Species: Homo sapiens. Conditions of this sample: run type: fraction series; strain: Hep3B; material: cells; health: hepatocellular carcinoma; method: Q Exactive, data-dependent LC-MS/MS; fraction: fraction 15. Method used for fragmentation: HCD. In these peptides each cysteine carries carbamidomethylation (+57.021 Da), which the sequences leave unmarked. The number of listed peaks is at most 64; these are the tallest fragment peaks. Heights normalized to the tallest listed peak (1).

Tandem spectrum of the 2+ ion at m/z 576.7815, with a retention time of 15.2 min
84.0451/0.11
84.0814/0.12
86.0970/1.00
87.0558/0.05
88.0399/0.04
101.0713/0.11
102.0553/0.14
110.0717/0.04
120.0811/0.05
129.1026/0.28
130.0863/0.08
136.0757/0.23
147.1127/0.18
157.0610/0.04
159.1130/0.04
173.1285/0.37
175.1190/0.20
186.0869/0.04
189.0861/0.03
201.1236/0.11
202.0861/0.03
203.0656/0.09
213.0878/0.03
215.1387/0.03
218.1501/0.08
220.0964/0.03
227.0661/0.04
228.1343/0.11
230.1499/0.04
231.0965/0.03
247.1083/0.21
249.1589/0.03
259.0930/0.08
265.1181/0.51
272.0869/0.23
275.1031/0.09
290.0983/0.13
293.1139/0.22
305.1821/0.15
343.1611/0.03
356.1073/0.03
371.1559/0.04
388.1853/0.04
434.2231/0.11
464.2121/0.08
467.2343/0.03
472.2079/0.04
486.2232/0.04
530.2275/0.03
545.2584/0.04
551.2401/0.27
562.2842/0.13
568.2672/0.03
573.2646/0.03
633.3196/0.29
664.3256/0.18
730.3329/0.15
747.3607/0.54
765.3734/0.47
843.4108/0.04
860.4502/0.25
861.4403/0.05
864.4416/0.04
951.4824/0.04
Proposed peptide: EYLNAQESAK
Chance of being right: 0.99
Alternatives: none in contention
Modifications: none; Error: +2.2 ppm; Protein match: Staphylococcal nuclease domain-containing protein 1 (SND1, Q7KZF4); Protein positions: 877-886; Species: Homo sapiens; Precursor neutral mass: 1151.548 Da
Annotated peaks: imm. E-H2O 84.05, imm. K-NH3 84.08, imm. L/I 86.10, imm. N 87.06, imm. Q 101.07, a1 102.06, y1-H2O 129.10, y1-NH3 130.09, imm. Y 136.08, y1 147.11, int NA 186.09, y2-NH3 201.12, y2 218.15, int LN 228.13, a2 265.12, b2-H2O 275.10, b2 293.11, y3 305.18, b3-H2O 388.19, y4 434.22, y5-NH3 545.26, y5 562.28, p-NH3++ 568.27, b5-H2O 573.26, y6 633.32, y7-NH3 730.33, y7 747.36, y8 860.45